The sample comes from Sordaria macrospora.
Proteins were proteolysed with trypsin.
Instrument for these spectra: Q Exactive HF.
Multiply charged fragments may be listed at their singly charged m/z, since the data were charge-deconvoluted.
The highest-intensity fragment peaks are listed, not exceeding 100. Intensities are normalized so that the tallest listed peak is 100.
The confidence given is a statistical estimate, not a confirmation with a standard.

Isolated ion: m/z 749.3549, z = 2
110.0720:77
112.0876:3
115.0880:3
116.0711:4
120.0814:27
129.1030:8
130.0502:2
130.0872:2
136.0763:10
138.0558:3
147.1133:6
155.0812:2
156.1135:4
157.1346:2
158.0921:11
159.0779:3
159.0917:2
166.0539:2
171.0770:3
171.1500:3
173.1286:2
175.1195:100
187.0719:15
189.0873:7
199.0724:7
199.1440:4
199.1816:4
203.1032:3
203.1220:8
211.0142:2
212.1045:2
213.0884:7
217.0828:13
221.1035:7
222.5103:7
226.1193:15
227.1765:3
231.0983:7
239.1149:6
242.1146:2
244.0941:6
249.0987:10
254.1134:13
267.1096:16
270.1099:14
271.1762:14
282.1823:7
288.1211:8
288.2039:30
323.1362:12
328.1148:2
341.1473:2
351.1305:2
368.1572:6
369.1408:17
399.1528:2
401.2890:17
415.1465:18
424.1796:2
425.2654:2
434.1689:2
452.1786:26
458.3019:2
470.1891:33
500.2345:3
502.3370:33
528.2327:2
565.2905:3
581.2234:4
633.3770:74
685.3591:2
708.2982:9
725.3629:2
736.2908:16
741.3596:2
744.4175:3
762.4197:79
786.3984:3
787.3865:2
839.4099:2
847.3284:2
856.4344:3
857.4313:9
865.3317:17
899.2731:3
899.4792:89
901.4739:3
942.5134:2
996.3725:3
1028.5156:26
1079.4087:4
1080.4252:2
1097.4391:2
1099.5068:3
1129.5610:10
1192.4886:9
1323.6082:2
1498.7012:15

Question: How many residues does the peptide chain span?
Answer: The peptide has 13 residues.

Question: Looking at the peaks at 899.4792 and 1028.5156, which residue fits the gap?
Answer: The interval measures 129.0364 and matches glutamate (E), residue mass 129.0426.

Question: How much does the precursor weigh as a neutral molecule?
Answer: 1496.695 Da, the result of (m/z minus 1.00728) times 2.

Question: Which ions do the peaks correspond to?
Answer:
y1+ +R: 175.12
y2+ +L: 288.20
y3+ +L: 401.29
y4+ +T: 502.34
y5+ +M: 633.38
y6+ +E: 762.42
y7+ +H: 899.48
y8+ +E: 1028.52
y9+ +T: 1129.56
y9++: 565.29
b3+ +(pyro)-QAA: 254.11
b4+ +D: 369.14
b5+ +T: 470.19
b7+ +EH: 736.29
b8+ +E: 865.33
b9+ +M: 996.37
b12+ +TLL: 1323.61
y1-NH3+: 158.09
y2-NH3+: 271.18
y6-H2O+: 744.42
b4-H2O+: 351.13
b5-H2O+: 452.18
b6-H2O+: 581.22
b8-H2O+: 847.33
b10-H2O+: 1079.41
b11-H2O+: 1192.49
a2+: 155.08
a3+: 226.12
a4+: 341.15
a7+: 708.30
int. AD-CO: 159.08
int. AD: 187.07
int. DT-CO: 189.09
int. DT-H2O: 199.07
int. LL-CO: 199.18
int. TE-CO: 203.10
int. TE-H2O: 213.09
int. DT: 217.08
int. LL: 227.18
int. TE: 231.10
int. EH-CO: 239.11
int. EH-H2O: 249.10
int. EH: 267.11
int. ADT-H2O: 270.11
int. ADT: 288.12
int. TEH: 368.16
imm. H: 110.07
imm. R-NH3: 112.09

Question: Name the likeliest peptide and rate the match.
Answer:
#1 (pyro)-QAADTEHEMTLLR, secure, 99%

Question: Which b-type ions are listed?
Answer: b3, b4, b5, b7, b8, b9 and b12.

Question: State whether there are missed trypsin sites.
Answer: There are none.